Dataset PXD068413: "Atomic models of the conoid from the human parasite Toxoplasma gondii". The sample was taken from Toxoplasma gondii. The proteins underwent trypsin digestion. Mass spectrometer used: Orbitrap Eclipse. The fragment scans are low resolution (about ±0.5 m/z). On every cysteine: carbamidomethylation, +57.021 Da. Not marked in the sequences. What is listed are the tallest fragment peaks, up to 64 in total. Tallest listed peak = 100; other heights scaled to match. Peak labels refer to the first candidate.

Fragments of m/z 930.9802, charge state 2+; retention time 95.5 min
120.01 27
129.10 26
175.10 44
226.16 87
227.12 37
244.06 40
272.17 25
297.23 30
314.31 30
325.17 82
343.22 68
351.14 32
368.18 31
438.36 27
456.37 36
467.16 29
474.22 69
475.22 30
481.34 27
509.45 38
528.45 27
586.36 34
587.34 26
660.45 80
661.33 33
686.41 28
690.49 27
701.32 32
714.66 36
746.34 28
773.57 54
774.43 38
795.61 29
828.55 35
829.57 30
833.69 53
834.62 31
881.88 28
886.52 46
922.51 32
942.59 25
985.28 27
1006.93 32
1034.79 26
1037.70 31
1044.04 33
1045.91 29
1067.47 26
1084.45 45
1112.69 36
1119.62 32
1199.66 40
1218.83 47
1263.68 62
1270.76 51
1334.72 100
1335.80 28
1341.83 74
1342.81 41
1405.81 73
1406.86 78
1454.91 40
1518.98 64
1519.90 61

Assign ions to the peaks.
mz,ion
175.10,y1
226.16,b3-H2O
244.06,b3
272.17,y2-H2O
325.17,b4-H2O
343.22,b4
438.36,b5-H2O
456.37,b5
474.22,y4
509.45,b6-H2O
660.45,y5
661.33,y5 M+1
773.57,y6
828.55,b9
886.52,y7
1263.68,y10
1334.72,y11
1335.80,y11 M+1
1405.81,y12
1406.86,y12 M+1
1518.98,y13
1519.90,y13 M+1

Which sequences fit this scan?
1. AATVIAADDM[Oxidation]LLWALDR, confident

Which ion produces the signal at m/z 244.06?
m/z 244.06: b3, the first 3 residues (AAT), charge 1+.

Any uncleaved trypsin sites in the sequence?
No site was missed.

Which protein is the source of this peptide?
cAMP-dependent protein kinase regulatory subunit (TGME49_242070, A0A125YLM6), residues 214 to 230.

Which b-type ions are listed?
b3, b4, b5 and b9.